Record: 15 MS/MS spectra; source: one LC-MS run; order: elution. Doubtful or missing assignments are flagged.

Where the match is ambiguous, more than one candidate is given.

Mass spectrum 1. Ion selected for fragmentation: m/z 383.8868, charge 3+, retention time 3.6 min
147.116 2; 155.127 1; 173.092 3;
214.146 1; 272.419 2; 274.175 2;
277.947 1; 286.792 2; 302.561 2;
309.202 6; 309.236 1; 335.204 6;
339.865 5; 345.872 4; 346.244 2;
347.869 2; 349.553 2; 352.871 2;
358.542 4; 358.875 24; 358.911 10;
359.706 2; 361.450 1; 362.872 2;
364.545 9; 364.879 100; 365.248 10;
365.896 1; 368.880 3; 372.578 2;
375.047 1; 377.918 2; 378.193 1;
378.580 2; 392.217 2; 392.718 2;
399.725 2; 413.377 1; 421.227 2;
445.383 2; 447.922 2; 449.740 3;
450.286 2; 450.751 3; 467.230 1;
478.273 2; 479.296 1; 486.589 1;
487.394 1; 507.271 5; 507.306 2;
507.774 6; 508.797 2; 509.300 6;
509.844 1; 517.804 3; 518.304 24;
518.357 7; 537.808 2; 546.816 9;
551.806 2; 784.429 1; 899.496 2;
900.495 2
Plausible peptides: not identified

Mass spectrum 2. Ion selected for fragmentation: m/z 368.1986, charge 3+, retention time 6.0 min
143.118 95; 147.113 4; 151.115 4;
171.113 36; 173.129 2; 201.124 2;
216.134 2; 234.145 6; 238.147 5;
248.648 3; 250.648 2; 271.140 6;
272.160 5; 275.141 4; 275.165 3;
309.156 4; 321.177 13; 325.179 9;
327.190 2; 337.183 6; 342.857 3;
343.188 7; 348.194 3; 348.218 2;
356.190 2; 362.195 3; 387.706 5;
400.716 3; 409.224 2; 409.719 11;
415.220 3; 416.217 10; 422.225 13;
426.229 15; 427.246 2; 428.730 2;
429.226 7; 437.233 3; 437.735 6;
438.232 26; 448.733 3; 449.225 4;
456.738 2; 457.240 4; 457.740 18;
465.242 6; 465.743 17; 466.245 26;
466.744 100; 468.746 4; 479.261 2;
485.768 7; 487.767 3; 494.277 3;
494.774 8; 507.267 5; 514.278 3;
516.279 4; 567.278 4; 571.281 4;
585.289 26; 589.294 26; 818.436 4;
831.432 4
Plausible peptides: no peptide assigned

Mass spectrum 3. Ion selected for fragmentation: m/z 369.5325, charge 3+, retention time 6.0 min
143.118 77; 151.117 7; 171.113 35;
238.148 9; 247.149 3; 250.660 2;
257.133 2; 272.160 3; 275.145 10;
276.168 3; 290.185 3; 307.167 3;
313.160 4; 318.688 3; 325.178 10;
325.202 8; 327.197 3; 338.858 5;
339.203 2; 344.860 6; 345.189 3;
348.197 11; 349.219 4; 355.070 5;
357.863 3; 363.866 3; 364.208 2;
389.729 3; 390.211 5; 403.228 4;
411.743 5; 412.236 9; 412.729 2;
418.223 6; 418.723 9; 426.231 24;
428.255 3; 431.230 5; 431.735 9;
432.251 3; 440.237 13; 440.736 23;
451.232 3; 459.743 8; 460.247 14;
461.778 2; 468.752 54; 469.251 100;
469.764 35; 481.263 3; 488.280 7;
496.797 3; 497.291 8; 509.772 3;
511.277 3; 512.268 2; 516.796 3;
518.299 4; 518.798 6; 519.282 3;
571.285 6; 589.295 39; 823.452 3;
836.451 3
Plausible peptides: unidentified

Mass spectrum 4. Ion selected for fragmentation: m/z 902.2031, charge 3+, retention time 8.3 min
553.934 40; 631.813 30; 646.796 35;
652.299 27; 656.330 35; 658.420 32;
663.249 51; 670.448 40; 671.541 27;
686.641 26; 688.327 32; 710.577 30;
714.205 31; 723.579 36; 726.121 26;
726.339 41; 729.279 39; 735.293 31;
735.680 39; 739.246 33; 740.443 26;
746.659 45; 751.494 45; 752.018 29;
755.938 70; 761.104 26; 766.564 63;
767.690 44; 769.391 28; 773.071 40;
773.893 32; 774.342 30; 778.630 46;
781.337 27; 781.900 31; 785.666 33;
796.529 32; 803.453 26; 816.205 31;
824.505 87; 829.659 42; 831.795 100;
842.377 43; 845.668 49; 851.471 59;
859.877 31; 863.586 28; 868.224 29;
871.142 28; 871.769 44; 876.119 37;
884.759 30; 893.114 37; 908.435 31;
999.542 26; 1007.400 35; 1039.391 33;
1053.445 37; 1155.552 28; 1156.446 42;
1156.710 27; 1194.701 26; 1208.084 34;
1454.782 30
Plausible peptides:
* YTIIIPENLK(+8.01)PQM(+15.99)K(+8.01)VQVK(+8.01)LDTGK(+8.01), unlikely
* QALLLGLTQLVEAARGLGQLGEAVKR, unlikely
The evidence is split between these peptides.
Fragment annotation, taking the likeliest candidate: y14++ = 824.51, b14++ = 851.47

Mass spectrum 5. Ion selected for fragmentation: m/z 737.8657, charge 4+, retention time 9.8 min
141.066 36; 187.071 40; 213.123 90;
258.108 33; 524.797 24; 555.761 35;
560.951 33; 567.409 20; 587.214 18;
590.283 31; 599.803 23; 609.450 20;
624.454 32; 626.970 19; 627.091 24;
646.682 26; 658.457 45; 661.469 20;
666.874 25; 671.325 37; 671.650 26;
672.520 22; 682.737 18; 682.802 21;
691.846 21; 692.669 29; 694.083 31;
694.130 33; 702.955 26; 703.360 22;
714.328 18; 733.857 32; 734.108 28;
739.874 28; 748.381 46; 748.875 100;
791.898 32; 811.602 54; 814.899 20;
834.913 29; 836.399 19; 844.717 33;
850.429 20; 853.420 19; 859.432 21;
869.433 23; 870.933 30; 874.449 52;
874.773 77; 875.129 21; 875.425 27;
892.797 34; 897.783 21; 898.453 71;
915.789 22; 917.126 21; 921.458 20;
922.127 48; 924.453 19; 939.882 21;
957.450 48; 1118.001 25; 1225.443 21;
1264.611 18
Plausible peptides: unidentified

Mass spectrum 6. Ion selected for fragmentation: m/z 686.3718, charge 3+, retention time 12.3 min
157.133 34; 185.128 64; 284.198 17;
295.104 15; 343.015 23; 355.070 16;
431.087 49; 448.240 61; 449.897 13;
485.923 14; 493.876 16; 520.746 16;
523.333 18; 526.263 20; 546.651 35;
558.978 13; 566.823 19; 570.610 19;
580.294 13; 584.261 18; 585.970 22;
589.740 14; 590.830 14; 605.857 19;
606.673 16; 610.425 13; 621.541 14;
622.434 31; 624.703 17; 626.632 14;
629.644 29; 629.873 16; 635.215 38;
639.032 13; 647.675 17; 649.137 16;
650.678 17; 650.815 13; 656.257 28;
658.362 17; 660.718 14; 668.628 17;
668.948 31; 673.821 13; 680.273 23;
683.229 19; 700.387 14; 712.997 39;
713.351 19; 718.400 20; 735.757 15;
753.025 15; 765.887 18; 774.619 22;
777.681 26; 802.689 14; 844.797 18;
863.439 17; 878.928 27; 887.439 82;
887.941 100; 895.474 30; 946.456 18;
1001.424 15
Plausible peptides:
* PGIPGLPGRAGGVGEAGRPGER, unlikely
Fragment annotation: y19++ = 895.47, b15++ = 658.36

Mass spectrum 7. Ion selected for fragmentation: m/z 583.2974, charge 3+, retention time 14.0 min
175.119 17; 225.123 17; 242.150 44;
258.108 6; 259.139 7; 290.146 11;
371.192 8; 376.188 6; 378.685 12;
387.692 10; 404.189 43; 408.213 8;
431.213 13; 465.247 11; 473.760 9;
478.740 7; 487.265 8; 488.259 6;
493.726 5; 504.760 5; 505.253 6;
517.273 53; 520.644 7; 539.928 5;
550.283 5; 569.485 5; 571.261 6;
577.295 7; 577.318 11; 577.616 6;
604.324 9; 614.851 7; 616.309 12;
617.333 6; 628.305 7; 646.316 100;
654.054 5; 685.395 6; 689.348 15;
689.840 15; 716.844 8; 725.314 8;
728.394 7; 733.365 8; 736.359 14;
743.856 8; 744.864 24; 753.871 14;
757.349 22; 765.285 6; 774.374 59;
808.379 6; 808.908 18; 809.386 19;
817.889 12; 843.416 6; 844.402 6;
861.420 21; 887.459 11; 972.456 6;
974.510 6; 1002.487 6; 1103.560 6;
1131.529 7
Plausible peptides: unassigned

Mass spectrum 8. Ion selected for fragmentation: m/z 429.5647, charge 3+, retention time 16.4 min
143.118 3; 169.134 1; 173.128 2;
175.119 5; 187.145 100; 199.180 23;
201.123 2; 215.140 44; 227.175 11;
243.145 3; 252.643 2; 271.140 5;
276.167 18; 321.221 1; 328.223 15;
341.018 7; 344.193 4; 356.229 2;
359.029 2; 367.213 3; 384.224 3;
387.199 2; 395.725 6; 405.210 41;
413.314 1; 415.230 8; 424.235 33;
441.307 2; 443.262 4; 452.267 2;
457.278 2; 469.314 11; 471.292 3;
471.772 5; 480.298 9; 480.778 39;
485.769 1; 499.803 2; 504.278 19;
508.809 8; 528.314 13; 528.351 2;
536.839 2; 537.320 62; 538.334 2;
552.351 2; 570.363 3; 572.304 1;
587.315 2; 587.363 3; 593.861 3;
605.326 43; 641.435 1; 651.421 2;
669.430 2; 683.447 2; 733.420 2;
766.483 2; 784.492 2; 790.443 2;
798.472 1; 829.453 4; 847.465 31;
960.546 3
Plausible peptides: no confident match

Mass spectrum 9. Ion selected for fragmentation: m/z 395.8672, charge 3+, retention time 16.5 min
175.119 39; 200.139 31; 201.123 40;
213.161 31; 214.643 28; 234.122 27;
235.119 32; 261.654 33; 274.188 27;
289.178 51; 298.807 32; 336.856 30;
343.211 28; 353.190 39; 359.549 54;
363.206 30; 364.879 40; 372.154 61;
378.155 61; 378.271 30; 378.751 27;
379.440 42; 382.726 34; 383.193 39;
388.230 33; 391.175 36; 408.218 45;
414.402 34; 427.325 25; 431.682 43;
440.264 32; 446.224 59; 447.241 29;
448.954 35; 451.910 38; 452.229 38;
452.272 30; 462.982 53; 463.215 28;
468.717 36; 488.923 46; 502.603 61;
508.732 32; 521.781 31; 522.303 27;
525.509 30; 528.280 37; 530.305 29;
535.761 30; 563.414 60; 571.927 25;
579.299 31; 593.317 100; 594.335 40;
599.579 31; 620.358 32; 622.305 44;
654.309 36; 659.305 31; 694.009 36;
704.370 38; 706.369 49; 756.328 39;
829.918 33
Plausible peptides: unknown

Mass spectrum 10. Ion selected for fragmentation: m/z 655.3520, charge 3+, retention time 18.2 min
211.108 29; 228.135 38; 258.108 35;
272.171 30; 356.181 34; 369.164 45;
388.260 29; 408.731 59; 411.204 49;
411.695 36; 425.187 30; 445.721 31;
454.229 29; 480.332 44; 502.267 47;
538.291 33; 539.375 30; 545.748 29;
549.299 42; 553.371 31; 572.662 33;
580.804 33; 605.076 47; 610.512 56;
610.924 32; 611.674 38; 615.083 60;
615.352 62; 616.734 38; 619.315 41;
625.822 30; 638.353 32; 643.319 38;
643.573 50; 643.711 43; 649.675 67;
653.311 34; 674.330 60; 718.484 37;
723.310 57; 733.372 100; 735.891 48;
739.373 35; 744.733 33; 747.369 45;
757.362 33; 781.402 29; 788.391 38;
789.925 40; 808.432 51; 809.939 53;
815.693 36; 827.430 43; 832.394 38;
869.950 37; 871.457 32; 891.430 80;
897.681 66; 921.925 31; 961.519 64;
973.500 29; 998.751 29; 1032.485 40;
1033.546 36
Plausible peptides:
* VQASLAANTFTITGHAETK(+4.03), possible
Fragment annotation: y9 = 961.52, y14++ = 733.37, y15++ = 789.93, b2 = 228.14, y15-NH3++ = 781.40, b2-NH3 = 211.11, parent-NH3+++ = 649.68

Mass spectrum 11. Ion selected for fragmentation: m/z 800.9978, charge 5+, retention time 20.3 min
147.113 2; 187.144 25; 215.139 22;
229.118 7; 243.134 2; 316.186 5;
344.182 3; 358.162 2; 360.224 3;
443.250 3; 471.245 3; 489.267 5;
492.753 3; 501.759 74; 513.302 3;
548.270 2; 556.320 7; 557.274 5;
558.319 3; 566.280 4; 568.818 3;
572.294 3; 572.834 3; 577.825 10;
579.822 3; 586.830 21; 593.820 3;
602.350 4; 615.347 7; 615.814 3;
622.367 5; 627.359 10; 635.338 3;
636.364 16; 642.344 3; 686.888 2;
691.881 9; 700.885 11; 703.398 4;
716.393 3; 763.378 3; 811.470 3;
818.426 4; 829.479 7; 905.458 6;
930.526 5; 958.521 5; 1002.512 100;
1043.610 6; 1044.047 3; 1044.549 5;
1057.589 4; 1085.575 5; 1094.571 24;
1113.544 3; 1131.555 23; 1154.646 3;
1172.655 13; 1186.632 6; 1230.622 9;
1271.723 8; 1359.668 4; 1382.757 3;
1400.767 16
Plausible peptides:
* TIEFPILK(+4.03)C(+57.02)WAHSEVAAPC(+57.02)ALENEDIC(+57.02)QWNK(+4.03)MK(+4.03), possible
Fragment annotation: y7 = 1002.51, y7++ = 501.76, y9 = 1230.62, y9++ = 615.81, y10 = 1359.67, b2 = 215.14, b3 = 344.18, a2 = 187.14, a3 = 316.19, internal-EV = 229.12, internal-IE = 243.13, internal-EDI = 358.16

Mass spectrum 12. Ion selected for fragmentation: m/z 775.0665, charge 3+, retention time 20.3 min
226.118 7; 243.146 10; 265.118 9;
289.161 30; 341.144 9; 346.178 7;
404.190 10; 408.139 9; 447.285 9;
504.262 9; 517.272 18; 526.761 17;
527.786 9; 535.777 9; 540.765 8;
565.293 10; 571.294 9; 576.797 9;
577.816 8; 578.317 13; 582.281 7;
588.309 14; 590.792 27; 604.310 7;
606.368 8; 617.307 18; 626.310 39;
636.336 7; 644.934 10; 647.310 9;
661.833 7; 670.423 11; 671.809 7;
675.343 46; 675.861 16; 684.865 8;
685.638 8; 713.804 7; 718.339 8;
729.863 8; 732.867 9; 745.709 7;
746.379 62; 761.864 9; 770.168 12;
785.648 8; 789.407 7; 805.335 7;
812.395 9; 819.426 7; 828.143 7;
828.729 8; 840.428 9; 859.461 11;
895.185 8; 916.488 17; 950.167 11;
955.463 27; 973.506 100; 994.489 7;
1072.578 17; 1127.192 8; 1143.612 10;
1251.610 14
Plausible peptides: no confident match

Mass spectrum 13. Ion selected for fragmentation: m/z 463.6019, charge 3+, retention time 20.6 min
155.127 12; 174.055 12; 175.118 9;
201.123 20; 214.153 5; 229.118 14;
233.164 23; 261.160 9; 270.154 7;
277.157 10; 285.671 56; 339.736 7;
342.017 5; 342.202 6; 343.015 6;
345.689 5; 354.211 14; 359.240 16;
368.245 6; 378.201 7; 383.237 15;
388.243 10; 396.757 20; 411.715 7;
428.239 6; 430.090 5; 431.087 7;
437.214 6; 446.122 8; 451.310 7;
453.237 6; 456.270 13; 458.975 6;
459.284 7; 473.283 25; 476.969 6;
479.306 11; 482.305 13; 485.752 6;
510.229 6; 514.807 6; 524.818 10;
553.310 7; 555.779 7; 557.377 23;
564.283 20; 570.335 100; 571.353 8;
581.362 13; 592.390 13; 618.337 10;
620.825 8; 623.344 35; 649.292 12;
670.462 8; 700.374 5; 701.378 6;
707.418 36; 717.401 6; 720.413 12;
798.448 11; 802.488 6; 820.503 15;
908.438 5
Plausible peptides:
* TAVEAPLGMK(+8.01)LDK(+8.01), unlikely
Fragment annotation: y1 = 155.13, y2 = 270.15, y3 = 383.24, y6 = 707.42, y6++ = 354.21, y7 = 820.50, y8++ = 459.28, y6-NH3++ = 345.69, y7-H2O = 802.49

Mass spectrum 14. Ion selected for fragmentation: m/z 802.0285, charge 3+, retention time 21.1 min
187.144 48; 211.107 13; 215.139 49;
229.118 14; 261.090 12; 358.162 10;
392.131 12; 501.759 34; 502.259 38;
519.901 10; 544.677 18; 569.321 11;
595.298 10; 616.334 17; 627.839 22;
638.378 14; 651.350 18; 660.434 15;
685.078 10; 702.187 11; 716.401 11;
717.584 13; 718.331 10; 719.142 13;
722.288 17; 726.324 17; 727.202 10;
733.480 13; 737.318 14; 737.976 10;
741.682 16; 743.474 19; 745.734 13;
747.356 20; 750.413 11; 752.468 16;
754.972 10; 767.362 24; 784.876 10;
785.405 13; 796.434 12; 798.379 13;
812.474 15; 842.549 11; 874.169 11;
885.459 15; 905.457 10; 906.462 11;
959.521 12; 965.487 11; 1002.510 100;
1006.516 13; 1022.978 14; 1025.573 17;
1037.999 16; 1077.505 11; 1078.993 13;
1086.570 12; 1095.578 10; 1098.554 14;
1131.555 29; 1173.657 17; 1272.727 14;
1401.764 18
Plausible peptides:
* AC(+57.02)EFAGFQC(+57.02)QIQFGPHNEQK(+8.01), possible
* QPSSSRRDSSWSETSEASYSGL, unlikely
The evidence is split between these peptides.
Fragment annotation, taking the likeliest candidate: y12++ = 747.36

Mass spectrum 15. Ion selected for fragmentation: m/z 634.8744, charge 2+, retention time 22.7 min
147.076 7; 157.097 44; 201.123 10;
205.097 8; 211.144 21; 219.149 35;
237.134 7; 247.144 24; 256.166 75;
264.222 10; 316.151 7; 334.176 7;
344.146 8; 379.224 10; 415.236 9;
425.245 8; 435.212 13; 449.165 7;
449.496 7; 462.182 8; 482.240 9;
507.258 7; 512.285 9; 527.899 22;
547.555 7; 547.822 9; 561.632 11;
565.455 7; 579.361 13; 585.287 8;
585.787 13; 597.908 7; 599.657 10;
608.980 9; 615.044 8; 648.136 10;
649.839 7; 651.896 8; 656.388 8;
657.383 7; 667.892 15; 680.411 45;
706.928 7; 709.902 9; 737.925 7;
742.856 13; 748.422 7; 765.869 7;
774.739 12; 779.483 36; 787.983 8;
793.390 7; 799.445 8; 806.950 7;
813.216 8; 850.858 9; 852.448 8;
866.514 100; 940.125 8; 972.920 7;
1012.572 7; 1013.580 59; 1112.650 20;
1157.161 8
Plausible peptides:
* GVVFSVTTVDLK(+4.03), confident
Fragment annotation: y2 = 264.22, y5 = 579.36, y6 = 680.41, y7 = 779.48, y8 = 866.51, y9 = 1013.58, y10 = 1112.65, b2 = 157.10, b3 = 256.17, y8-NH3++ = 425.25, y10-H2O++ = 547.82, internal-VT = 201.12, internal-VF-CO = 219.15, internal-VF = 247.14, internal-TVD = 316.15, internal-VFS = 334.18

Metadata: Sampled organism(s): Homo sapiens. Digestion enzyme: trypsin. Precursors were fragmented using HCD; instrument: Orbitrap Fusion Lumos.